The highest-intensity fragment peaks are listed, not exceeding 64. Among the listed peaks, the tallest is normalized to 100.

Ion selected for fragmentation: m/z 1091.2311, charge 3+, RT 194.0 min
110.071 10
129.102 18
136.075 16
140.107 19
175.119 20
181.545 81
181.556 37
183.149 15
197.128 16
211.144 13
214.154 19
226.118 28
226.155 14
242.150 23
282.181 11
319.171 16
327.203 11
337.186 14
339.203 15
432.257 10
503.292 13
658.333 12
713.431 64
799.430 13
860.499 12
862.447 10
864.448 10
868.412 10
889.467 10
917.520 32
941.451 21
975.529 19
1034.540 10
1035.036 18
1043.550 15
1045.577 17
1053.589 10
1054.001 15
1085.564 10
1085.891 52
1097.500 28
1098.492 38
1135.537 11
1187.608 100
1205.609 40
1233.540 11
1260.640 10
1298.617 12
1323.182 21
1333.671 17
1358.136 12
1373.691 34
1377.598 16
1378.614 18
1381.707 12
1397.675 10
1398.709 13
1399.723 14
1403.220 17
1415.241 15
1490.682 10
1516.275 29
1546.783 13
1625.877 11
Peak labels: 175.119: y1, 862.447: y7, 975.529: y8, 1187.608: y10, 1373.691: y11, 242.150: b2, 1398.709: b13, 1205.609: b21^2+, 1381.707: b13-NH3, 1034.540: b18-NH3^2+, 214.154: a2, 1085.564: p-NH3^3+, 1035.036: b18-NH3^2+ iso1, 1399.723: b13 iso1
Proposed peptides:
  QLSDAISIIGREDFPQKWPDLLTEMVNR (90%)
PTMs: none | Precursor mass error: +0.2 ppm | Intensity explained: 27% | Bond coverage: 7 of 27 | Source protein: Exportin-2 (CSE1L, P55060) | Protein positions: 110-137 | Neutral mass: 3270.671 Da

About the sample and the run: The study's record names Escherichia coli and Homo sapiens. Sample details: strain: A549; material: cells; treatment: no fixation; dose: 1 mM labeling reagent; time: 30 min labeling; medium: Ham's F-12K with 10% FBS. The peptides come from proteins digested with trypsin. MS/MS on Orbitrap Eclipse, fragmentation by HCD.